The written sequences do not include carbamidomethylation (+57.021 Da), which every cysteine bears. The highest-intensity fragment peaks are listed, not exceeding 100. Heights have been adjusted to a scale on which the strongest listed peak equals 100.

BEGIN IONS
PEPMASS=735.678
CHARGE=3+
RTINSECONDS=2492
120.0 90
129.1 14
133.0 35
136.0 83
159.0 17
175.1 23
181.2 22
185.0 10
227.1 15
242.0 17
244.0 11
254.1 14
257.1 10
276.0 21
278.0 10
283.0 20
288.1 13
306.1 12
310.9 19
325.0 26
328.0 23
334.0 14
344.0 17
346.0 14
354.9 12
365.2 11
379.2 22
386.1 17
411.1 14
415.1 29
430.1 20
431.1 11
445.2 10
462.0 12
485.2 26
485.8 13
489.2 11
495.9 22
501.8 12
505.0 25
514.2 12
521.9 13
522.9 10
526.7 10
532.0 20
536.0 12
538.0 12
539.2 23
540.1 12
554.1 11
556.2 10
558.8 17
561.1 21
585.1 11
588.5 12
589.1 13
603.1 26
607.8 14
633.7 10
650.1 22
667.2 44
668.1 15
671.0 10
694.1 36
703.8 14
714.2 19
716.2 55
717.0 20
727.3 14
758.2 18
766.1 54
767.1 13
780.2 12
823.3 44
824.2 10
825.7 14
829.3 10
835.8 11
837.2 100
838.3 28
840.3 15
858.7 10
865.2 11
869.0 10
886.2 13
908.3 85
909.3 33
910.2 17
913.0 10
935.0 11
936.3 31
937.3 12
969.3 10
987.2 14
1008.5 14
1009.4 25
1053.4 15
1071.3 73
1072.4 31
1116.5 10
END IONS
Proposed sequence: DCGGAAAILGTFYAAVQCGFR 99%
Matched intensity: 42% | Bond coverage: 13 of 20 | Order not shown by the fragments: D1-C2, G3-A7, T11-F12, G19-F20
Assigned peaks: 175.1 (y1); 379.2 (y3); 539.2 (y4); 667.2 (y5); 766.1 (y6); 837.2 (y7); 908.3 (y8); 1071.3 (y9); 276.0 (b2); 603.1 (b7); 716.2 (b8); 829.3 (b9); 886.2 (b10); 1053.4 (y9-H2O); 585.1 (b7-H2O); 120.0 (imm F); 136.0 (imm Y); 668.1 (y5 13C); 717.0 (b8 13C); 767.1 (y6 13C); 838.3 (y7 13C); 909.3 (y8 13C); 1072.4 (y9 13C)

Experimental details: Organisms in this study: Drosophila melanogaster and Homo sapiens. The peptides come from proteins digested with trypsin. Recorded on Orbitrap Fusion. The fragment scans are low resolution (about ±0.5 m/z).